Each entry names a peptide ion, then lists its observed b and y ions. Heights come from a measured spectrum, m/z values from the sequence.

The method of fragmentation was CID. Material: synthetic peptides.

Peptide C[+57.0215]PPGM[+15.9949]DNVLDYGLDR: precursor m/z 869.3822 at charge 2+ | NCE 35
258.09  0.005 (b2)
290.15  0.014 (y2)
355.14  0.024 (b3)
403.23  0.016 (y3)
412.16  0.027 (b4)
426.22  0.002 (y7++)
460.25  0.103 (y4)
559.20  0.034 (b5)
590.29  0.004 (y10++)
623.31  0.425 (y5)
674.23  0.058 (b6)
692.31  0.023 (y12++)
738.34  0.247 (y6)
740.84  1.000 (y13++)
788.27  0.031 (b7)
789.37  0.260 (y14++)
851.43  0.451 (y7)
887.34  0.047 (b8)
950.49  0.063 (y8)
1000.42  0.043 (b9)
1064.54  0.165 (y9)
1115.45  0.204 (b10)
1179.56  0.114 (y10)
1278.51  0.038 (b11)
1326.60  0.033 (y11)
1335.53  0.008 (b12)
1383.62  0.054 (y12)
1448.62  0.009 (b13)
1480.67  0.252 (y13)
1563.65  0.044 (b14)
1577.73  0.001 (y14)

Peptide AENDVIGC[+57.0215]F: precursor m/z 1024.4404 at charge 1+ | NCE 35
315.13  0.010 (b3)
326.12  0.043 (y2)
383.14  0.047 (y3)
430.16  0.104 (b4)
496.22  0.395 (y4)
529.23  0.234 (b5)
595.29  0.079 (y5)
642.31  0.672 (b6)
699.33  0.171 (b7)
710.32  0.046 (y6)
824.36  0.296 (y7)
859.36  1.000 (b8)
953.40  0.012 (y8)

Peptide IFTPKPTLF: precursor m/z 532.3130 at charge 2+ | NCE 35
166.09  0.146 (y1)
261.16  0.428 (b2)
279.17  0.019 (y2)
294.18  0.027 (b5++)
351.71  0.005 (y6++)
362.21  0.463 (b3)
380.22  0.001 (y3)
393.23  0.339 (b7++)
402.24  0.168 (y7++)
449.77  0.044 (b8++)
459.26  0.002 (b4)
475.77  0.016 (y8++)
477.27  0.024 (y4)
587.36  0.018 (b5)
605.37  0.033 (y5)
684.41  0.006 (b6)
702.42  0.722 (y6)
785.46  0.032 (b7)
803.47  1.000 (y7)
898.54  0.330 (b8)
950.53  0.021 (y8)